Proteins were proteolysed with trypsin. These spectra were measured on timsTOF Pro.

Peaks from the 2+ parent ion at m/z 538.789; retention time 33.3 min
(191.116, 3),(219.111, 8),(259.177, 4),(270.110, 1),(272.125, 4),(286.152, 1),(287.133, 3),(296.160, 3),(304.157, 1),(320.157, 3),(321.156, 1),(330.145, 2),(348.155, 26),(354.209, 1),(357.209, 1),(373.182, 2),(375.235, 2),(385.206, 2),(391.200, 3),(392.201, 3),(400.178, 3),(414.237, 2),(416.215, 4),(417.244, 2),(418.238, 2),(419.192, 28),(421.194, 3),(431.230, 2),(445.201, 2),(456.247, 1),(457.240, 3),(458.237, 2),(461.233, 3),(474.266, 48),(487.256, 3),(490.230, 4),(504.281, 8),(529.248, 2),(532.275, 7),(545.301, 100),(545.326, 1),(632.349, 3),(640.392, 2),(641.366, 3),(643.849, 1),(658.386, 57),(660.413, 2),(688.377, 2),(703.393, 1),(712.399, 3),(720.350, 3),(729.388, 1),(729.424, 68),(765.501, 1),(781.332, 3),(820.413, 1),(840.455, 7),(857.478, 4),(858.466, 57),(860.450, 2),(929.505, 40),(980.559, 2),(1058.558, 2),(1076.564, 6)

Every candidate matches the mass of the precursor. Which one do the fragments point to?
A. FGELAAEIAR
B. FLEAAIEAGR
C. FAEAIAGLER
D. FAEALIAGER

Which one? C, FAEAIAGLER. The b and y ion matches total 1 for A, 4 for B, 12 for C and 10 for D.

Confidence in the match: firm
Peak identities: 545.301 y5 | 729.424 y7 | 858.466 y8 | 658.386 y6 | 474.266 y4 | 929.505 y9 | 419.192 b4 | 348.155 b3 | 504.281 a5 | 219.111 b2 | 840.455 y8-H2O | 532.275 b5 | 1076.564 precursor | 272.125 internal AEA | 320.157 a3 | 191.116 a2 | 287.133 y2-NH3 | 641.366 y6-NH3 | 457.240 y4-NH3 | 391.200 a4 | 712.399 y7-NH3 | 417.244 y3 | 385.206 internal AEAI | 330.145 b3-H2O | 304.157 y2 | 286.152 y2-H2O | 456.247 y9-H2O²⁺